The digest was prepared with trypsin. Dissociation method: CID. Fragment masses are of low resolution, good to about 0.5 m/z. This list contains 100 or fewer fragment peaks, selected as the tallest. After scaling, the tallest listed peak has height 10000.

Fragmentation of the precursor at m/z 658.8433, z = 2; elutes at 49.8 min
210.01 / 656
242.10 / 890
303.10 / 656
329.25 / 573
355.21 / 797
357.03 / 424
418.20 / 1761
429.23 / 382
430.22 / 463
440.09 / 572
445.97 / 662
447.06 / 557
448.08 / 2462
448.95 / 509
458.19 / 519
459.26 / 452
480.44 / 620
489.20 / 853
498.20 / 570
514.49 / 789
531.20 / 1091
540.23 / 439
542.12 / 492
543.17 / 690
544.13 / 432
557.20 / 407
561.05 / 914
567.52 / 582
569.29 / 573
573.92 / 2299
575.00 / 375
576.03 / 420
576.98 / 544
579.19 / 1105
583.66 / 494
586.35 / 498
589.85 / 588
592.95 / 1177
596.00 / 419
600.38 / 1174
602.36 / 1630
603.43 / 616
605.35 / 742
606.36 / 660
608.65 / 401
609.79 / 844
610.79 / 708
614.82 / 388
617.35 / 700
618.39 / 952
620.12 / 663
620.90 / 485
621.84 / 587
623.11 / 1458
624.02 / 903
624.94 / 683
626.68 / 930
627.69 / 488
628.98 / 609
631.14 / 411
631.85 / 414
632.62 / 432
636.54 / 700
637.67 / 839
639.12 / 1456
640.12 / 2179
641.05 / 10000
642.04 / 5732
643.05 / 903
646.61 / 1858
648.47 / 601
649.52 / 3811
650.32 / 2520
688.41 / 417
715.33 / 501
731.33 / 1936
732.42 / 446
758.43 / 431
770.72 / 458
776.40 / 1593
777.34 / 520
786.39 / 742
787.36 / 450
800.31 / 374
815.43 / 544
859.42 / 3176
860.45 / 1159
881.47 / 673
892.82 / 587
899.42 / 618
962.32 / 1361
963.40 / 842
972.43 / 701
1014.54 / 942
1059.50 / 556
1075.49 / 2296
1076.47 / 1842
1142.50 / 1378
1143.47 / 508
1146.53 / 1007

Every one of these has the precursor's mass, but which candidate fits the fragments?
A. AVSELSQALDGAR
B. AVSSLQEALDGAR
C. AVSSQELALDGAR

B, sequence AVSSLQEALDGAR.

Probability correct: 99%
Assigned peaks: 649.52 -> precursor-H2O++; 859.42 -> y8; 573.92 -> y11++; 731.33 -> y7; 418.20 -> y4; 602.36 -> y6; 1142.50 -> b12; 860.45 -> y8 13C; 531.20 -> y5; 1146.53 -> y11; 1014.54 -> b10; 786.39 -> b8; 972.43 -> y9; 881.47 -> b9-H2O; 303.10 -> y3; 899.42 -> b9; 603.43 -> y6 13C; 569.29 -> b6-NH3; 1059.50 -> y10; 458.19 -> b5; 1143.47 -> b12 13C; 715.33 -> b7; 586.35 -> b6; 787.36 -> b8 13C; 732.42 -> y7 13C